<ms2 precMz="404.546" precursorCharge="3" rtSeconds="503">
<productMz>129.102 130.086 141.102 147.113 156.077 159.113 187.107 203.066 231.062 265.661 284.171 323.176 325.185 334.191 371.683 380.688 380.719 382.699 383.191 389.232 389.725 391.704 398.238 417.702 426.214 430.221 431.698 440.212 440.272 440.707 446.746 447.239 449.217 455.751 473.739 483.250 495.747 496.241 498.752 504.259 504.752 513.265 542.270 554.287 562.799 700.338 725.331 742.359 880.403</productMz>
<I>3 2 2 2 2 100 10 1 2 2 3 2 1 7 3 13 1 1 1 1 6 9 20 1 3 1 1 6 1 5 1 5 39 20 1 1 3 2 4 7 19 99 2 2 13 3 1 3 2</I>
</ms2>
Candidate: SVDDAQRRHK 99%
Modifications: none
Formula: C48H82N20O17
Theoretical neutral mass: 1210.6167 Da
Measured neutral mass: 1210.616 Da
Order not shown by the fragments: A5-R7
Interpreted peaks: 147.113 y_1, 284.171 y_2, 440.272 y_3, 398.238 y_6++, 455.751 y_7++, 513.265 y_8++, 562.799 y_9++, 187.107 b_2, 129.102 y_1-H2O, 130.086 y_1-NH3, 389.725 y_6-NH3++, 446.746 y_7-H2O++, 447.239 y_7-NH3++, 504.259 y_8-H2O++, 504.752 y_8-NH3++, 554.287 y_9-NH3++, 159.113 a_2, 203.066 int DD-CO, 231.062 int DD

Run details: Proteolysis was carried out with trypsin. The mass spectrometer used was Orbitrap Exploris 480, with HCD as the fragmentation method.